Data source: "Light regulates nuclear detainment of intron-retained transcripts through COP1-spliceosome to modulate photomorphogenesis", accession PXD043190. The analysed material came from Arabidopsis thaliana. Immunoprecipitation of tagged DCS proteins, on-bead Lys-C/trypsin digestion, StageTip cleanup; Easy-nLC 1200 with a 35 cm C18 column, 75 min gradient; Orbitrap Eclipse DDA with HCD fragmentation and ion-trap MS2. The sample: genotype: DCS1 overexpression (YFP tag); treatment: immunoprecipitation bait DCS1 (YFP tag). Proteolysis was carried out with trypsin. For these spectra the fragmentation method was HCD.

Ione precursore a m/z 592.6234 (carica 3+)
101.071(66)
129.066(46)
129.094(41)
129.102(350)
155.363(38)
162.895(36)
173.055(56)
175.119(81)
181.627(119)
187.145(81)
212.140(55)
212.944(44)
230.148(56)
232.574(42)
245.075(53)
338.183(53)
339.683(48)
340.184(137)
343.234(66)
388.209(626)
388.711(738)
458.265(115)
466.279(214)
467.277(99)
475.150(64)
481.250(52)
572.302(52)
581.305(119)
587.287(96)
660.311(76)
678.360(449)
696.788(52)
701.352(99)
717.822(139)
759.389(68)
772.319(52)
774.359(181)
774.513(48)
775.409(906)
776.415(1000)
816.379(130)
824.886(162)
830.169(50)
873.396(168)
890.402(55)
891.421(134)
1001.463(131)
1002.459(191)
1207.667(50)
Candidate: KTLDGGEDGQPPDKYR - almost certain, 99%
Modifications: none; Formula: C75H118N22O28; Monoisotopic mass: 1774.8486 Da; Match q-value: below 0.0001; Stretches of unproven order: K1-T2
Identified fragments: 101.071 -> imm(Q) | 173.055 -> int DG | 175.119 -> y1 | 212.140 -> b2-18 | 230.148 -> b2 | 245.075 -> int ED | 338.183 -> y2 | 339.683 -> y5^2+ | 343.234 -> b3 | 388.209 -> y6^2+ | 458.265 -> b4 | 466.279 -> y3 | 572.302 -> b6 | 581.305 -> y4 | 678.360 -> y5 | 701.352 -> b7 | 775.409 -> y6 | 816.379 -> b8 | 873.396 -> b9 | 1001.463 -> b10